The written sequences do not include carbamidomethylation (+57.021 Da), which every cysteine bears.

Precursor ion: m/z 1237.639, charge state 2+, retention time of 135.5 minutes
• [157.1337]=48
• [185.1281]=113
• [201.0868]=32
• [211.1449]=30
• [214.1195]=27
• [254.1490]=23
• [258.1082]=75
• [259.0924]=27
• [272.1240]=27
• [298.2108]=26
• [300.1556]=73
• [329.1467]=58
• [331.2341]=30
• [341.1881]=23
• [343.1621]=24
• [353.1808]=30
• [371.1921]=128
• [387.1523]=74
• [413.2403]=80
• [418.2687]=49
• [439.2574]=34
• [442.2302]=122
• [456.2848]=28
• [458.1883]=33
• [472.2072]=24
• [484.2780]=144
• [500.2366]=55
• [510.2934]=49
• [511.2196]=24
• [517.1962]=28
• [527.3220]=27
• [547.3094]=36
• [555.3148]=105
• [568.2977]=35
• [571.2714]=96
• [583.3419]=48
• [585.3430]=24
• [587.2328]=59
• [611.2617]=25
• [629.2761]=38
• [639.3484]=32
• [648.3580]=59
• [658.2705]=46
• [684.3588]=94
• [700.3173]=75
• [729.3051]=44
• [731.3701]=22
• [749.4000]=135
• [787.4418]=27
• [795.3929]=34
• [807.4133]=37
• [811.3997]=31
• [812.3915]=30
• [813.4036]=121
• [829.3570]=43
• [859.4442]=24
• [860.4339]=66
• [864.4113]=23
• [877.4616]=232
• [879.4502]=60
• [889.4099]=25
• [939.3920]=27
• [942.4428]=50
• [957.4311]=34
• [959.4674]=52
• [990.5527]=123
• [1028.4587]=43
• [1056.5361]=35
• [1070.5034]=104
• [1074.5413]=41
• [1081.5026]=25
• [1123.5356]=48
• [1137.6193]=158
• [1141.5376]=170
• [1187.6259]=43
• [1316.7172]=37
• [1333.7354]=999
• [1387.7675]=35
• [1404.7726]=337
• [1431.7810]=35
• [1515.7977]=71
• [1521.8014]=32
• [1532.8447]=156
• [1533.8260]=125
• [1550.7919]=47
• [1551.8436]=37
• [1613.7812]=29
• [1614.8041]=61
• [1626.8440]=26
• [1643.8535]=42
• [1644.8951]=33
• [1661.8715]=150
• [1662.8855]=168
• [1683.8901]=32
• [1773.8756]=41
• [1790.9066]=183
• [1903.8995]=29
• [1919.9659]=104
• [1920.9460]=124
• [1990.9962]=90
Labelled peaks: 331.2341 (y3 +AIK); 418.2687 (y4 +S); 547.3094 (y5 +E); 648.3580 (y6 +T); 749.4000 (y7 +T); 877.4616 (y8 +Q); 990.5527 (y9 +I); 1137.6193 (y10 +F); 1333.7354 (y12 +PV); 1404.7726 (y13 +A); 1532.8447 (y14 +Q); 1661.8715 (y15 +E); 1790.9066 (y16 +E); 1919.9659 (y17 +E); 1990.9962 (y18 +A); 185.1281 (b2 +AI); 298.2108 (b3 +L); 413.2403 (b4 +D); 484.2780 (b5 +A); 555.3148 (b6 +A); 684.3588 (b7 +E); 813.4036 (b8 +E); 942.4428 (b9 +E); 1070.5034 (b10 +Q); 1141.5376 (b11 +A); 859.4442 (y8-18); 860.4339 (y8-17); 1316.7172 (y12-17); 1387.7675 (y13-17); 1515.7977 (y14-17); 1643.8535 (y15-18); 1773.8756 (y16-17); 795.3929 (b8-18); 1123.5356 (b11-18); 157.1337 (a2); 456.2848 (a5); 527.3220 (a6); 201.0868 (int AE); 258.1082 (int EQ); 259.0924 (int EE); 272.1240 (int AAE); 300.1556 (int LDA); 329.1467 (int EQA); 371.1921 (int LDAA); 387.1523 (int EEQ); 458.1883 (int EEQA); 585.3430 (int PVFIQ); 1662.8855 (y15 iso1)
Sequence: AILDAAEEEQAPVFIQTTESAIK (confidence 0.99)
Modified residues: none
Elemental formula: C109H176N26O39
Monoisotopic mass: 2473.2588 Da
Intensity explained: 70%
Bond coverage: 18 of 22
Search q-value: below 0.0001
Protein: Fructose-1,6-bisphosphate aldolase class II (fba, O67396)
Residues: 33-55
Protein's organism: Aquifex aeolicus
Neutral mass: 2473.263 Da
Order not fixed by the main ion series: A1-I2, P12-V13, A21-K23

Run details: Sample: Aquifex aeolicus. Recorded for this sample: strain: VF5; material: cells; medium: SME mineral medium with thiosulfate under H2/CO2; time: late exponential phase; extract: total protein extract (5% SDS), S-Trap digestion. Proteins were cut into peptides with trypsin. Note that the data were acquired on Q Exactive with HCD fragmentation.